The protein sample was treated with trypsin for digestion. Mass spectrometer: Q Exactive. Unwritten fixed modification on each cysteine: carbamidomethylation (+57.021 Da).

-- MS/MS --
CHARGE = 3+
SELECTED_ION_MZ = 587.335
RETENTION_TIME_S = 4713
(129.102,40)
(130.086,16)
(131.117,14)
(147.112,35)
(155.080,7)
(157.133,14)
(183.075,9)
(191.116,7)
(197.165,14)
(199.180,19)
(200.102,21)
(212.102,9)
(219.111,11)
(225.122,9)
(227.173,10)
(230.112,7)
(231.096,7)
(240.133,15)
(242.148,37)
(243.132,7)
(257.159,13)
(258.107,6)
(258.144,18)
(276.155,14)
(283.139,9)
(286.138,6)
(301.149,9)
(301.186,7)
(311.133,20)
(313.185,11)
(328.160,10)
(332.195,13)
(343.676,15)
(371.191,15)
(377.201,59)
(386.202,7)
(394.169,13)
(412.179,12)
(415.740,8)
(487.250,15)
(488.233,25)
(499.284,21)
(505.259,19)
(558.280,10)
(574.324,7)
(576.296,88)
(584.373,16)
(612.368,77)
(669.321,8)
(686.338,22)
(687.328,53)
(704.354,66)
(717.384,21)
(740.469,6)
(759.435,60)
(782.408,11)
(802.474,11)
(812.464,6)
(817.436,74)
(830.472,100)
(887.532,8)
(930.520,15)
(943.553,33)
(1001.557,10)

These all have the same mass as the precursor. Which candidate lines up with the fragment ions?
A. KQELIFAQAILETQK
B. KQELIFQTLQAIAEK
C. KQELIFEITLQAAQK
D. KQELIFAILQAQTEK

It's D: KQELIFAILQAQTEK. b and y ions matched to peaks: 12 for A, 8 for B, 7 for C and 17 for D.

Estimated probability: 99%
Assigned peaks: 147.112: y1 | 276.155: y2 | 377.201: y3 | 505.259: y4 | 576.296: y5 | 704.354: y6 | 817.436: y7 | 930.520: y8 | 1001.557: y9 | 257.159: b2 | 386.202: b3 | 499.284: b4 | 612.368: b5 | 759.435: b6 | 830.472: b7 | 415.740: b7++ | 943.553: b8 | 129.102: y1-H2O | 130.086: y1-NH3 | 258.144: y2-H2O | 487.250: y4-H2O | 488.233: y4-NH3 | 558.280: y5-H2O | 686.338: y6-H2O | 687.328: y6-NH3 | 343.676: y6-H2O++ | 240.133: b2-NH3 | 812.464: b7-H2O | 584.373: a5 | 802.474: a7 | 191.116: int. FA-CO | 199.180: int. LI-CO | 200.102: int. QA | 212.102: int. QT-H2O | 219.111: int. FA | 225.122: int. EL-H2O | 227.173: int. LI | 230.112: int. QT | 231.096: int. TE | 242.148: int. LQ | 243.132: int. EL | 258.107: int. QE | 283.139: int. AQT-H2O | 301.149: int. AQT | 313.185: int. LQA | 328.160: int. QAQ | 332.195: int. IFA | 371.191: int. QEL